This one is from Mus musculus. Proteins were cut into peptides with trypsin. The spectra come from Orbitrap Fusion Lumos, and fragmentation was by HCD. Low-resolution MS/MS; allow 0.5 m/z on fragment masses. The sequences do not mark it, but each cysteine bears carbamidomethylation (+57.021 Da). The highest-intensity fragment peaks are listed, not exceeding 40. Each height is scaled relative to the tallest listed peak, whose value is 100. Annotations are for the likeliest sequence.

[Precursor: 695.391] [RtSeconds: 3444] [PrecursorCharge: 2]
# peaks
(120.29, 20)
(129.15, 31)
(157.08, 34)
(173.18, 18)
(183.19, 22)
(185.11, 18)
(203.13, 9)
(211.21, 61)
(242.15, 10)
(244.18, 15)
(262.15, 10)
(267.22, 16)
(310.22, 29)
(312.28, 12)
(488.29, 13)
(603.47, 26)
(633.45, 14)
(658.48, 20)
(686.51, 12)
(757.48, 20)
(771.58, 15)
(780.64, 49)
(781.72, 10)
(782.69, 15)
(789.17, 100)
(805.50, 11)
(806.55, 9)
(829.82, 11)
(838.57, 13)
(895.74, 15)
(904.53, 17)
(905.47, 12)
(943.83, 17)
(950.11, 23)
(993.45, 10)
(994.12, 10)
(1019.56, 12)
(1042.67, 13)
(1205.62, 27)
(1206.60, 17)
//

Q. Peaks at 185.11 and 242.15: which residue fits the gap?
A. Taking the difference yields 57.04, in agreement with glycine (G), residue mass 57.02.

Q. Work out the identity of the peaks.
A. y5 = 658.48 | y6 +V = 757.48 | y7 +F = 904.53 | y8 +D = 1019.56 | y10 +GE = 1205.62 | y10^2 = 603.47 | b2 +AI = 185.11 | b3 +G = 242.15 | a2 = 157.08 | prec-H2O^2 = 686.51 | y7 13C = 905.47 | y10 13C = 1206.60

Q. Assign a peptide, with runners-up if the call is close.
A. AIGEDFVLLKER
Probability correct: 99%

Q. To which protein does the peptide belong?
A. Misshapen-like kinase 1 (Mink1, Q9JM52), residues 773 to 784.